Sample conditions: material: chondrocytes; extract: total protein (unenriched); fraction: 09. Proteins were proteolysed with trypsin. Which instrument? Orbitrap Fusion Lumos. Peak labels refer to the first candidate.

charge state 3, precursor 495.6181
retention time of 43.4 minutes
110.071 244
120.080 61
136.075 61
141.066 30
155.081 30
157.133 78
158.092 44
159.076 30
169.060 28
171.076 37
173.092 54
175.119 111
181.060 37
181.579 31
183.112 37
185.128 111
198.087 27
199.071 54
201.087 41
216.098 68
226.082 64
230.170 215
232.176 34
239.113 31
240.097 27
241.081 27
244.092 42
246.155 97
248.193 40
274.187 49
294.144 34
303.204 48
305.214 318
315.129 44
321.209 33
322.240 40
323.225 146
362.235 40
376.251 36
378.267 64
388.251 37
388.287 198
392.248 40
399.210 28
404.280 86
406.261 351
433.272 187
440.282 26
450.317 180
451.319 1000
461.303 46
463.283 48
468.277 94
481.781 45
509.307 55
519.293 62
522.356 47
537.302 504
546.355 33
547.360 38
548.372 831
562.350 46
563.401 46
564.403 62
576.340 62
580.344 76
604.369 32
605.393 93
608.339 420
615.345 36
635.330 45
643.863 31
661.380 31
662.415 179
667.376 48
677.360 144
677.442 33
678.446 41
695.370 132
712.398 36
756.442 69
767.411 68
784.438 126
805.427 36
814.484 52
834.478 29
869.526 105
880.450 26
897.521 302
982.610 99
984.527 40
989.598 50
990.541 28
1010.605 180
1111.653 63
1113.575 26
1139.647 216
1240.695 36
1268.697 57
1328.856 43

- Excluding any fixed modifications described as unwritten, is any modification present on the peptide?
  Modified: yes (a TMTpro tag on the N-terminus and a TMTpro tag on K9).

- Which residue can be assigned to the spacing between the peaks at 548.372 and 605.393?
  The observed gap, 57.021, agrees with the residue mass of glycine (G), 57.021.

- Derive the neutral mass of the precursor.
  That works out to 1483.832 Da: (m/z − 1.00728) × 3.

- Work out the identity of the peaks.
  y1 +K(tmtpro) = 451.319 | y2 +P = 548.372 | y3 +G = 605.393 | y3^2+ = 303.204 | y4 +G = 662.415 | b1 +(tmtpro)-T = 406.261 | b2 +M = 537.302 | b3 +A = 608.339 | b4 +S = 695.370 | b6 +QG = 880.450 | b2-H2O = 519.293 | b4-H2O = 677.360 | a1 = 378.267 | a2 = 509.307 | a3 = 580.344 | a4 = 667.376 | int(AS-H2O) = 141.066 | int(GP) = 155.081 | int(AS) = 159.076 | int(SQ-H2O) = 198.087 | int(SQ) = 216.098 | intact tag = 305.214

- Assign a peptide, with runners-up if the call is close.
  (tmtpro)-TMASQGGPK(tmtpro)
Conf.: 0.99

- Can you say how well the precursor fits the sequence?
  Taking 495.6177 as the calculated m/z, the error equals +0.7 ppm.

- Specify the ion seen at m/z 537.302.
  m/z 537.302 = b2; the first 2 residues (TM), charge 1+.

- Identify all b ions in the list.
  b1, b2, b3, b4 and b6.